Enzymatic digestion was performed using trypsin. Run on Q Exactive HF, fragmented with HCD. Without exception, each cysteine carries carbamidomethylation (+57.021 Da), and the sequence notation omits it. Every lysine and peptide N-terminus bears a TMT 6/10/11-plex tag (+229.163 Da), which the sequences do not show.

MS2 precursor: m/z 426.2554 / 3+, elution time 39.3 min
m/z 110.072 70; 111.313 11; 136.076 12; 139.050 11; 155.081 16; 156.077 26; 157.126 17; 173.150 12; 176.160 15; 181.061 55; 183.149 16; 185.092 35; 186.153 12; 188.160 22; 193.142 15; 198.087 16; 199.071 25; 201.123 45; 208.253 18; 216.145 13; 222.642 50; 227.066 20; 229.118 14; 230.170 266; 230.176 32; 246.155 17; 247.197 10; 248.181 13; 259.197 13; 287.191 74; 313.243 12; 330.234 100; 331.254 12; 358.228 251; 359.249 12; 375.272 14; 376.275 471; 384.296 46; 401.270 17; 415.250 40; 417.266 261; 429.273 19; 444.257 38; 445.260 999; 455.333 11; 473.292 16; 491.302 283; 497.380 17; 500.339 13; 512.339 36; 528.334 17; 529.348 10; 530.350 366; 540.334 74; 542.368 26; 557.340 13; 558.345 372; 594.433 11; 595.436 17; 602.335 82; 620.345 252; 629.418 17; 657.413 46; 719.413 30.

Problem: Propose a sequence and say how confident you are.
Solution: GASIVEDK, probability 0.99

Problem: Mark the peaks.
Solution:
* 376.275 = y1
* 491.302 = y2
* 246.155 = y2^2
* 620.345 = y3
* 719.413 = y4
* 287.191 = b1
* 358.228 = b2
* 445.260 = b3
* 558.345 = b4
* 657.413 = b5
* 359.249 = y1-NH3
* 473.292 = y2-H2O
* 602.335 = y3-H2O
* 540.334 = b4-H2O
* 259.197 = a1
* 330.234 = a2
* 417.266 = a3
* 530.350 = a4
* 629.418 = a5
* 201.123 = int(SI)
* 229.118 = int(VE)
* 230.170 = whole tag

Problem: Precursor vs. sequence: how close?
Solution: The computed m/z is 426.2553; the error is therefore +0.3 ppm.

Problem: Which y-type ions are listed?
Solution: y1, y2, y3 and y4.